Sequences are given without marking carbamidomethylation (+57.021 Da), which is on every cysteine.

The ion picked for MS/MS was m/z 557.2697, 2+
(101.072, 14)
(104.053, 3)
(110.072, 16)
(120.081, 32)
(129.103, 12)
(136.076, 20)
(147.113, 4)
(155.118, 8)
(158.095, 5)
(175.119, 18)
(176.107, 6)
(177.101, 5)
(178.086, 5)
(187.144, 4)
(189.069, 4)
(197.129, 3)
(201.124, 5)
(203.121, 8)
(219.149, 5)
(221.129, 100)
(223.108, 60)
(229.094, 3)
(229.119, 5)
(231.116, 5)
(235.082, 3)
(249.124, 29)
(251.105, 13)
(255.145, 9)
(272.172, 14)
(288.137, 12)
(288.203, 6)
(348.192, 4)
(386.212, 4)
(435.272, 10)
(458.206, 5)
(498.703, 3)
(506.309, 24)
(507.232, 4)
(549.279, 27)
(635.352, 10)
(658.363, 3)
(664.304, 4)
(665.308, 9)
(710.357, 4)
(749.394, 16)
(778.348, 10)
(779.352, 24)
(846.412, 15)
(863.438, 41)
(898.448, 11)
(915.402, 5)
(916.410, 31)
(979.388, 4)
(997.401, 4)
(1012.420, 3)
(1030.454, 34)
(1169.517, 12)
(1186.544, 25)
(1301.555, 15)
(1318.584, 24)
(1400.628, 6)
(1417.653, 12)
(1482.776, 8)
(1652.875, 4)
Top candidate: SYNNEAFLR
Confidence in the match: high, 99%
Chemical formula: C49H72N14O16
Calculated mass: 1112.5251 Da
Share of listed intensity explained: 31%
Species: Trypanosoma brucei
Residues whose order the peaks leave open: S1-Y2
Fragment annotation:
(101.072, 14) "none"
(104.053, 3) "none"
(110.072, 16) "none"
(120.081, 32) "F immonium"
(129.103, 12) "none"
(136.076, 20) "Y immonium"
(147.113, 4) "none"
(155.118, 8) "none"
(158.095, 5) "none"
(175.119, 18) "y1"
(176.107, 6) "none"
(177.101, 5) "none"
(178.086, 5) "none"
(187.144, 4) "none"
(189.069, 4) "none"
(197.129, 3) "none"
(201.124, 5) "none"
(203.121, 8) "none"
(219.149, 5) "none"
(221.129, 100) "none"
(223.108, 60) "a2"
(229.094, 3) "none"
(229.119, 5) "none"
(231.116, 5) "none"
(235.082, 3) "none"
(249.124, 29) "none"
(251.105, 13) "b2"
(255.145, 9) "none"
(272.172, 14) "none"
(288.137, 12) "none"
(288.203, 6) "y2"
(348.192, 4) "none"
(386.212, 4) "none"
(435.272, 10) "y3"
(458.206, 5) "none"
(498.703, 3) "none"
(506.309, 24) "y4"
(507.232, 4) "none"
(549.279, 27) "none"
(635.352, 10) "y5"
(658.363, 3) "none"
(664.304, 4) "none"
(665.308, 9) "none"
(710.357, 4) "none"
(749.394, 16) "y6"
(778.348, 10) "none"
(779.352, 24) "none"
(846.412, 15) "y7-NH3"
(863.438, 41) "y7"
(898.448, 11) "none"
(915.402, 5) "none"
(916.410, 31) "none"
(979.388, 4) "none"
(997.401, 4) "none"
(1012.420, 3) "none"
(1030.454, 34) "none"
(1169.517, 12) "none"
(1186.544, 25) "none"
(1301.555, 15) "none"
(1318.584, 24) "none"
(1400.628, 6) "none"
(1417.653, 12) "none"
(1482.776, 8) "none"
(1652.875, 4) "none"

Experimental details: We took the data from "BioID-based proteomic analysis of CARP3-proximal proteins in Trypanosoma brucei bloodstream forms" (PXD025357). Sample organism: Trypanosoma brucei. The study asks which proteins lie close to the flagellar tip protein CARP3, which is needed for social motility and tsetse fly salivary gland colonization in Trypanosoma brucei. Proteolysis: trypsin. Which instrument? Q Exactive. These are deconvoluted peaks, so an ion of higher charge, the precursor included, can appear at its 1+ m/z.